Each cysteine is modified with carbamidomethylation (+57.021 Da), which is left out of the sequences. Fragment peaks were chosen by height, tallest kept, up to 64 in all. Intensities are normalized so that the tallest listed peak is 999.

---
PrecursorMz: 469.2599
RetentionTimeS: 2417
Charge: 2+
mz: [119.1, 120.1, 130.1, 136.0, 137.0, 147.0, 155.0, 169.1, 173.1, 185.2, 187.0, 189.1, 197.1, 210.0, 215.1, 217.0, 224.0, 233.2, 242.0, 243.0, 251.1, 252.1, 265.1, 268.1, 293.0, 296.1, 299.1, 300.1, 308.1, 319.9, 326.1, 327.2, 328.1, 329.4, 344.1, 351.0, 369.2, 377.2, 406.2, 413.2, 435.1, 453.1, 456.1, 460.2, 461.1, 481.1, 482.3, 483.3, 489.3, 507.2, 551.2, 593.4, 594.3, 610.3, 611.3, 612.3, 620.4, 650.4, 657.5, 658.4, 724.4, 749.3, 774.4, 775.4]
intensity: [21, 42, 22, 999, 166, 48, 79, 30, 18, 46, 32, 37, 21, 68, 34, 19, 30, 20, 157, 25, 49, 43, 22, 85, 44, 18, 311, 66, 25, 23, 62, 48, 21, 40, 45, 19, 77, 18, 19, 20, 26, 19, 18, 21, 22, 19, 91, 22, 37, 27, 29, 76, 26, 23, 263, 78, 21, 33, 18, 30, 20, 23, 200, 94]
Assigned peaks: 299.1 a(2), 611.3 y(5), 774.4 y(6), 242.0 y(4)++, 775.4 y(6) isotope, 482.3 y(4), 268.1 y(2), 155.0 y(1), 612.3 y(5) isotope, 369.2 y(3), 593.4 y(5)-H2O, 251.1 y(2)-NH3, 551.2 b(4)-H2O, 483.3 y(4) isotope, 456.1 b(3)
Possible identities:
1. YYELTIK[Label:13C(6)15N(2)] [very high, 99%]
Mods: a heavy SILAC label on K7; Chemical formula: C39[13C]6H68N6[15N]2O13; Error: +0.5 ppm; Protein: Tyrosine--tRNA ligase, cytoplasmic (TYS1, P36421); Position in protein: 100-106; Taxon: Saccharomyces cerevisiae; Stretches of unproven order: none

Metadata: This one is from Saccharomyces cerevisiae. Recorded for this sample: material: chromatin fraction. For digestion, trypsin was used. The instrument was Orbitrap Fusion, and the fragmentation method was HCD. MS2 resolution: low (0.5 m/z tolerance).